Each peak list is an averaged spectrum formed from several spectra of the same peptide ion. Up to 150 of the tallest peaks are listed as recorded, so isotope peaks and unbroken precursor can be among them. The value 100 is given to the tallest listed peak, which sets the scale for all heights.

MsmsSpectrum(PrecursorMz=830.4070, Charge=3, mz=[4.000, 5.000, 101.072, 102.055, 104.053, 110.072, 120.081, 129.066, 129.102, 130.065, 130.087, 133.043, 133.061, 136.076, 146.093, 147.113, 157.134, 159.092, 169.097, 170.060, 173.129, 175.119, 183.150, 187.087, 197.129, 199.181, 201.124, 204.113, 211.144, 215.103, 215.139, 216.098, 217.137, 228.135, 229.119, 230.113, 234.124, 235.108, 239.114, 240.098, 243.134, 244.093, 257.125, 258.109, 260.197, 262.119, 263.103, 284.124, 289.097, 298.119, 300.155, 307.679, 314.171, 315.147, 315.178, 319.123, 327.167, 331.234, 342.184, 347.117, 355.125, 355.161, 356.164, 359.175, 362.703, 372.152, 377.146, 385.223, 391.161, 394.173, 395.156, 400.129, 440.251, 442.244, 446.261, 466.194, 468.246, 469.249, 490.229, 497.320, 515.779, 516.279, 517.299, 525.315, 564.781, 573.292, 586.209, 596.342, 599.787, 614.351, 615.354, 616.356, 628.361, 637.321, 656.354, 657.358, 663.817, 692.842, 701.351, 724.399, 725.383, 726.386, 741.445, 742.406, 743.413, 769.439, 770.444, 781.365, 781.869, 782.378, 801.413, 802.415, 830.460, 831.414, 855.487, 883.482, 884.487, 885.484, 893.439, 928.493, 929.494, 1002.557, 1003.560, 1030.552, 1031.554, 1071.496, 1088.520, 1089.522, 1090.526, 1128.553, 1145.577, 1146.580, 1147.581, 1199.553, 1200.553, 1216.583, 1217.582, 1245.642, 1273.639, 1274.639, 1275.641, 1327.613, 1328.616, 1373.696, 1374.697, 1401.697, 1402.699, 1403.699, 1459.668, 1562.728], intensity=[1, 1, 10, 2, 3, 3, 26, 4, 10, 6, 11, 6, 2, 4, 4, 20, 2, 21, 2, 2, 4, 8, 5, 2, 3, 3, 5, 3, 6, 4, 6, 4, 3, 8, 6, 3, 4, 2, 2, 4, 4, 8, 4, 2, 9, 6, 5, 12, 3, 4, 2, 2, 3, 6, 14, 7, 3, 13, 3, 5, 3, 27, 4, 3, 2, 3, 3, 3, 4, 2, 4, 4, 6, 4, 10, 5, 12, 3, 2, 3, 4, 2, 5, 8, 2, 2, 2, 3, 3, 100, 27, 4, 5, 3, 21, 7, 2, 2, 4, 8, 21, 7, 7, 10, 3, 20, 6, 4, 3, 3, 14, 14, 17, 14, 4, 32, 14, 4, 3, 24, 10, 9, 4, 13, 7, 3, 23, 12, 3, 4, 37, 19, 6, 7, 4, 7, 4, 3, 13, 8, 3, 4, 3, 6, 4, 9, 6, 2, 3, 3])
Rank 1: GTRPLMLNFDQQC(+57.02)WQPADAIK
Certainty: 99%
Alternatives: none found
Mods: carbamidomethylation on C13 | Chemical formula: C109H169N31O32S2 | Monoisotopic mass: 2488.1991 Da | Share of listed intensity explained: 83% | Backbone bonds with an ion: 17 of 20
Identified fragments: 101.072: Imm-Q; 104.053: Imm-M; 120.081: Imm-F; 129.102: y1-H2O; 130.087: y1-NH3; 133.043: Imm-C(cam); 147.113: y1; 159.092: Imm-W; 169.097: internal-PA; 183.150: internal-PL-CO; 211.144: internal-PL; 216.098: internal-DQ-CO; 228.135: internal-LN; 234.124: internal-NF-CO; 235.108: internal-FD-CO; 244.093: internal-DQ; 257.125: internal-QQ; 258.109: internal-ADA; 260.197: y2; 262.119: internal-NF; 263.103: internal-FD; 284.124: internal-PAD; 289.097: internal-QC(+57.02); 300.155: internal-DAI; 307.679: y6^2; 315.147: internal-WQ; 315.178: b3; 319.123: internal-C(+57.02)W-CO; 331.234: y3; 342.184: internal-PLM; 347.117: internal-C(+57.02)W; 355.161: internal-PADA; 356.164: internal-PADA iso1; 359.175: internal-MLN; 362.703: y7-H2O^2; 372.152: internal-DQQ; 377.146: internal-NFD; 385.223: b7^2; 391.161: internal-FDQ; 442.244: b8^2; 446.261: y4; 468.246: internal-PADAI; 469.249: internal-PADAI iso1; 490.229: internal-LNFD; 497.320: a5; 515.779: b9^2; 516.279: b9^2 iso1; 517.299: y5; 525.315: b5; 564.781: b10-NH3^2; 573.292: b10^2; 596.342: y6-H2O; 599.787: y10-H2O^2; 614.351: y6; 615.354: y6 iso1; 616.356: y6 iso2; 628.361: a6; 637.321: b11^2; 656.354: b6; 657.358: b6 iso1; 663.817: y11-H2O^2; 692.842: b12-NH3^2; 701.351: b12^2; 724.399: y7-H2O; 725.383: y7-NH3; 726.386: y7-NH3 iso1; 741.445: a7; 742.406: y7; 743.413: y7 iso1; 769.439: b7; 770.444: b7 iso1; 781.365: b13^2; 781.869: b13^2 iso1; 782.378: b13^2 iso2; 855.487: a8; 883.482: b8; 884.487: b8 iso1; 885.484: b8 iso2; 928.493: y8; 929.494: y8 iso1; 1002.557: a9; 1003.560: a9 iso1; 1030.552: b9; 1031.554: b9 iso1; 1071.496: y9-NH3; 1088.520: y9; 1089.522: y9 iso1; 1090.526: y9 iso2; 1128.553: b10-NH3; 1145.577: b10; 1146.580: b10 iso1; 1147.581: b10 iso2; 1199.553: y10-NH3; 1200.553: y10-NH3 iso1; 1216.583: y10; 1217.582: y10 iso1; 1245.642: a11; 1273.639: b11; 1274.639: b11 iso1; 1275.641: b11 iso2; 1327.613: y11-NH3; 1328.616: y11-NH3 iso1; 1373.696: a12; 1374.697: a12 iso1; 1401.697: b12; 1402.699: b12 iso1; 1403.699: b12 iso2; 1459.668: y12

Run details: Species sampled: Escherichia coli. Fragmentation was done with HCD.